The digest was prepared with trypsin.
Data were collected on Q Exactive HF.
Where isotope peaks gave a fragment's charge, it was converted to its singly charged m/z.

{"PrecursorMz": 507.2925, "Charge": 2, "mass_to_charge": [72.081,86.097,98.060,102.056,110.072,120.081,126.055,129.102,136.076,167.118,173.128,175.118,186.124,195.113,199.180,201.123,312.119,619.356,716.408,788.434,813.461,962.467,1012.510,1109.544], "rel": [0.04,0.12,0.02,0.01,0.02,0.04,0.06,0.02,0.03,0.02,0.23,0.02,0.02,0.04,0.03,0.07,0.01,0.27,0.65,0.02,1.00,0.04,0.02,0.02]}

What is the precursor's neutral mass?
1012.570 Da, which is the difference m/z − 1.00728 multiplied by 2.

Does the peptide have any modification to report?
No.

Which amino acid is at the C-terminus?
Residue: arginine (R).

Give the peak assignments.
y1 +R	175.118
y5	619.356
y6 +P	716.408
y7 +P	813.461
b2 +SL	201.123
a2	173.128
int(PP-28)	167.118
int(PP)	195.113
L/I immonium	86.097
F immonium	120.081

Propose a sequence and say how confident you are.
1. SLPPPFLSR - confident

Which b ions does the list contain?
b2.

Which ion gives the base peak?
The ion y7 gives the peak at m/z 813.461; it corresponds to the last 7 residues (PPPFLSR), charge 1+.

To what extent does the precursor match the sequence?
-0.1 ppm, based on a calculated m/z of 507.2926.